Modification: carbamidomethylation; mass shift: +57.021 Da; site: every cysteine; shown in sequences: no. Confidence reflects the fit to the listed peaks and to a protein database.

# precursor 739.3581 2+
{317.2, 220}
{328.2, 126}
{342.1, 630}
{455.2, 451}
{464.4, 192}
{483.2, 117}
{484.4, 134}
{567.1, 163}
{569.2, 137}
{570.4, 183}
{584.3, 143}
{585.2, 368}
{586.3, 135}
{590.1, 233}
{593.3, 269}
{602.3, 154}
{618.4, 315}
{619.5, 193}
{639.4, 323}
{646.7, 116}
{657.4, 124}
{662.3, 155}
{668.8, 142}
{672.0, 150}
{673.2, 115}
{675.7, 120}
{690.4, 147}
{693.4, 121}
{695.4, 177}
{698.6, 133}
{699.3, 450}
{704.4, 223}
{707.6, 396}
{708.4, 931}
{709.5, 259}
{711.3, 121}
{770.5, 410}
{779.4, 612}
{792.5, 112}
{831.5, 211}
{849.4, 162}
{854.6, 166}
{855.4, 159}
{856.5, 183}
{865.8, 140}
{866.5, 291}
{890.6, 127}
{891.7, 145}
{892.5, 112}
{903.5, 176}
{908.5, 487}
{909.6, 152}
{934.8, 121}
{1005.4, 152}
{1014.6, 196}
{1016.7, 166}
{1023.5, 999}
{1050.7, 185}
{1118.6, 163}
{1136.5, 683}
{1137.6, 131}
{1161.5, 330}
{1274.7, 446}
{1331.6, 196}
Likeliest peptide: [+27.9949]-TLVLDEADEM[+15.9949]LGK
How sure: probable
Bond coverage: 11 of 12
Source protein: Probable eukaryotic initiation factor 4A (TCDM_08391, V5ASE8)
Protein positions: 168-180
Taxon: Trypanosoma cruzi
Precursor neutral mass: 1476.702 Da
Interpreted peaks:
{317.2, 220} y3+
{328.2, 126} none
{342.1, 630} b3+
{455.2, 451} b4+
{464.4, 192} y4+
{483.2, 117} none
{484.4, 134} none
{567.1, 163} none
{569.2, 137} none
{570.4, 183} b5+
{584.3, 143} none
{585.2, 368} none
{586.3, 135} none
{590.1, 233} none
{593.3, 269} y5+
{602.3, 154} none
{618.4, 315} y11++
{619.5, 193} none
{639.4, 323} none
{646.7, 116} none
{657.4, 124} none
{662.3, 155} none
{668.8, 142} none
{672.0, 150} none
{673.2, 115} none
{675.7, 120} none
{690.4, 147} none
{693.4, 121} none
{695.4, 177} none
{698.6, 133} none
{699.3, 450} b6+
{704.4, 223} none
{707.6, 396} none
{708.4, 931} y6+
{709.5, 259} y6+ 13C
{711.3, 121} none
{770.5, 410} b7+
{779.4, 612} y7+
{792.5, 112} none
{831.5, 211} none
{849.4, 162} none
{854.6, 166} none
{855.4, 159} none
{856.5, 183} none
{865.8, 140} none
{866.5, 291} none
{890.6, 127} none
{891.7, 145} none
{892.5, 112} none
{903.5, 176} none
{908.5, 487} y8+
{909.6, 152} y8+ 13C
{934.8, 121} none
{1005.4, 152} y9-H2O+
{1014.6, 196} b9+
{1016.7, 166} none
{1023.5, 999} y9+
{1050.7, 185} none
{1118.6, 163} y10-H2O+
{1136.5, 683} y10+
{1137.6, 131} y10+ 13C
{1161.5, 330} b10+
{1274.7, 446} b11+
{1331.6, 196} b12+

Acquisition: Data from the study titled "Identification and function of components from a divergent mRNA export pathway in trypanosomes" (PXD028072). The sample originates from Trypanosoma cruzi Dm28c. Sample conditions: strain: Dm28c; treatment: pull-down bait TceIF4AIII. Enzyme used for proteolysis: trypsin. Instrument | LTQ Orbitrap XL ETD. Fragments were measured at unit resolution, so match them within 0.5 m/z.